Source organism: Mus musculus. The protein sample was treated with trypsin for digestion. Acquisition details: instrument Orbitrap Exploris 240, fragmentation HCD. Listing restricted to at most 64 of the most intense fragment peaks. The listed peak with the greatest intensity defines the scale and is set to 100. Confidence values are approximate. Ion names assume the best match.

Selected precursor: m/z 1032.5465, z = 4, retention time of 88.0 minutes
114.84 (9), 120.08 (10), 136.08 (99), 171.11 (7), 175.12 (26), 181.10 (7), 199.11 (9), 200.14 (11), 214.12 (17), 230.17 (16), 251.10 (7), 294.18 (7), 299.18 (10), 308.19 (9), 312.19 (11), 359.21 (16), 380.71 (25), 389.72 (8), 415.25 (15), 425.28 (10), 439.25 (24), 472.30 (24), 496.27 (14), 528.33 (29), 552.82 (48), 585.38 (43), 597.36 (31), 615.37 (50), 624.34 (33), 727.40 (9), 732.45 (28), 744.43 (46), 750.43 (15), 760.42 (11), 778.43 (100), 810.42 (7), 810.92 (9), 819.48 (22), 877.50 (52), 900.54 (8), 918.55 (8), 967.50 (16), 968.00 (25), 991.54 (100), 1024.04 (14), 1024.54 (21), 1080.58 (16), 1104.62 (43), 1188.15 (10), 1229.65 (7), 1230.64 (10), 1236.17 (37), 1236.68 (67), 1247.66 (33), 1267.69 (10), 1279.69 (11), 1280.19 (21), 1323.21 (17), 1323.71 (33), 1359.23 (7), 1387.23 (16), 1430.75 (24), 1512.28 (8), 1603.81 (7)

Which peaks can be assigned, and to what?
imm F 120.08, imm Y 136.08, internal IG 171.11, y1 175.12, internal PT-H2O 181.10, internal PT 199.11, internal VN 214.12, cleaved tag 230.17, internal SY 251.10, internal PTI-H2O 294.18, internal PTI 312.19, b2 415.25, internal PTIL 425.28, b3 528.33, b4-H2O 597.36, b4 615.37, y10(2+) 624.34, y5-NH3 727.40, y5 744.43, a5 750.43, b5-H2O 760.42, b5 778.43, y14(2+) 810.42, y14(2+) iso1 810.92, b6 877.50, y17(2+) 967.50, y17(2+) iso1 968.00, b7 991.54, y18(2+) 1024.04, y18(2+) iso1 1024.54, y19(2+) 1080.58, b8 1104.62, y10-H2O 1229.65, y10-NH3 1230.64, y22(2+) 1236.17, y22(2+) iso1 1236.68, y10 1247.66, b9 1267.69, y23(2+) 1279.69, y23(2+) iso1 1280.19, y24(2+) 1323.21, y24(2+) iso1 1323.71, y26(2+) 1387.23, y27(2+) 1430.75, y28(2+) 1512.28

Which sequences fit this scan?
[+229.1629]-GQISYVNLYSGASSPTILLSNIGVTDGIAFDWINRR (99%)

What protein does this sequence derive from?
Low-density lipoprotein receptor-related protein 2 (Lrp2, A2ARV4), residues 2445 to 2480.

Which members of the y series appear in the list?
y1, y5, y10, y14, y17, y18, y19, y22, y23, y24, y26, y27 and y28.